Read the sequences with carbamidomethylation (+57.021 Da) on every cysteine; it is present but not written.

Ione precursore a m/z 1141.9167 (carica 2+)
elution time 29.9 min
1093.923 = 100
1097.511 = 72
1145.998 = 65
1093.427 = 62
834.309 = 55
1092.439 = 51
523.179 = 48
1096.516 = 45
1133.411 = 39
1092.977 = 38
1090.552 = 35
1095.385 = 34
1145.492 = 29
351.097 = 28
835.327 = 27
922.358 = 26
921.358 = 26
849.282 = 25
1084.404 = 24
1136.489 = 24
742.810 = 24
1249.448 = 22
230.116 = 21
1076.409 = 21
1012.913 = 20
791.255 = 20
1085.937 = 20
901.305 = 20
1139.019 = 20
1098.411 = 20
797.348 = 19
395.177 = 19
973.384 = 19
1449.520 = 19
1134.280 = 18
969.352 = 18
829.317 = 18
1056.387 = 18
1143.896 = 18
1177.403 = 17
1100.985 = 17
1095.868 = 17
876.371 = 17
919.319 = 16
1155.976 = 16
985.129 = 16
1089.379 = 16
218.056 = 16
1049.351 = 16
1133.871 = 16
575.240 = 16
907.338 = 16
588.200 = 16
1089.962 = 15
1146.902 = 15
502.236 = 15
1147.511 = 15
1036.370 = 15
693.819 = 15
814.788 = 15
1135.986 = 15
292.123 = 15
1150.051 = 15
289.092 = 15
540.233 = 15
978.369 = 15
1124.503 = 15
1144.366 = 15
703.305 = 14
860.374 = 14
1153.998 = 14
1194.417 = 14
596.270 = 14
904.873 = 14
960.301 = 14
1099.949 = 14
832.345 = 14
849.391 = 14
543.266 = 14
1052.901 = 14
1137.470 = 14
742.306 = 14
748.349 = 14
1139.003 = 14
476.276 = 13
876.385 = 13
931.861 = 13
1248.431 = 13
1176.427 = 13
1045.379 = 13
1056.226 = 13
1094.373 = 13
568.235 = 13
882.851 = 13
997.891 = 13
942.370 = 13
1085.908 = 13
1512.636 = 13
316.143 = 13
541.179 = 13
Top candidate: AGEPNS(ph)PDAEEANSPDVTAGCD
Conf.: very low
Fragment matches:
230.116 → a3
351.097 → y3
523.179 → y5
901.305 → b9-H2O
919.319 → b9
921.358 → y9
922.358 → y9 iso1
1133.411 → precursor-NH3^2+
1177.403 → b11
1248.431 → b12
1449.520 → b14

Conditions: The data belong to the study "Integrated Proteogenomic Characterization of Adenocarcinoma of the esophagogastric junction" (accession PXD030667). Sample organism: Homo sapiens. Protein digestion was performed with trypsin. The peptides were measured on autoflex.